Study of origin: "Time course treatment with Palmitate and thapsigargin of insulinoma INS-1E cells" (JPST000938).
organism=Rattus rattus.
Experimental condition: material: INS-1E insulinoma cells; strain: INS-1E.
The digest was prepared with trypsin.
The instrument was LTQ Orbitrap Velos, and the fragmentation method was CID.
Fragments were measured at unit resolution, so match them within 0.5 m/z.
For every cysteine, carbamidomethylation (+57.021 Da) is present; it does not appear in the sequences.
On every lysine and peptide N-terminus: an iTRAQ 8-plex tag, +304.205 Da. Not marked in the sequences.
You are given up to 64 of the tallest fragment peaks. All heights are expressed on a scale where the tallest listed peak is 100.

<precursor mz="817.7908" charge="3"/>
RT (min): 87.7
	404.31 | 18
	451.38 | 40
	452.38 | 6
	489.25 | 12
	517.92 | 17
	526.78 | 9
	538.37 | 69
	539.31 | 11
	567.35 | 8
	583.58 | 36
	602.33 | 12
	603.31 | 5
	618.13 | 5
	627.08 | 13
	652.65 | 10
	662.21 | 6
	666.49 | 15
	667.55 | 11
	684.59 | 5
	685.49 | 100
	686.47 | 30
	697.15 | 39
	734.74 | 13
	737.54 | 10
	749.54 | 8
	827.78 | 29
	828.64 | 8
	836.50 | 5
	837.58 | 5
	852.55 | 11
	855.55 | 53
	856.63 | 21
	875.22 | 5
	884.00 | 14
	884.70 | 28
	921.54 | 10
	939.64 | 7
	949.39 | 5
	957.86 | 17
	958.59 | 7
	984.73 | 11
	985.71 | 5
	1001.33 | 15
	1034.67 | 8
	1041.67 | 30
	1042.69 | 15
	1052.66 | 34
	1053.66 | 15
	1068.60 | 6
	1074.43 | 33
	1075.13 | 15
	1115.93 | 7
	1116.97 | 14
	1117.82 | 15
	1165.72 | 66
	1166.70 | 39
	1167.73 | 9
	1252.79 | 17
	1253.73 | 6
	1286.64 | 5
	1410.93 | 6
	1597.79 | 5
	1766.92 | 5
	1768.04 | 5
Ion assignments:
* 451.38 = y1 +K
* 538.37 = y2 +S
* 685.49 = y3 +F
* 855.55 = y5 +GL
* 984.73 = y6 +E
* 1041.67 = y7 +G
* 1286.64 = y10 +SSA
* 404.31 = b1 +V
* 567.35 = b2 +Y
* 666.49 = b3 +V
* 737.54 = b4 +A
* 852.55 = b5 +D
* 939.64 = b6 +S
* 1052.66 = b7 +L
* 1165.72 = b8 +I
* 583.58 = b8++
* 1252.79 = b9 +S
* 627.08 = b9++
* 1410.93 = b11 +SA
* 734.74 = b12++ +G
* 827.78 = b14++ +EG
* 1766.92 = b15 +L
* 884.00 = b15++
* 957.86 = b16++ +F
* 1001.33 = b17++ +S
* 837.58 = y5-H2O
* 921.54 = b6-H2O
* 1034.67 = b7-H2O
* 618.13 = b9-H2O++
* 697.15 = b11-H2O++
* 875.22 = b15-H2O++
* 452.38 = y1 isotope
* 539.31 = y2 isotope
* 686.47 = y3 isotope
* 856.63 = y5 isotope
* 985.71 = y6 isotope
* 1042.69 = y7 isotope
* 1053.66 = b7 isotope
* 1166.70 = b8 isotope
* 1253.73 = b9 isotope
Match: VYVADSLISSAGEGLFSK (0.99)
Monoisotopic mass: 2450.3518 Da
Error: -0.5 ppm
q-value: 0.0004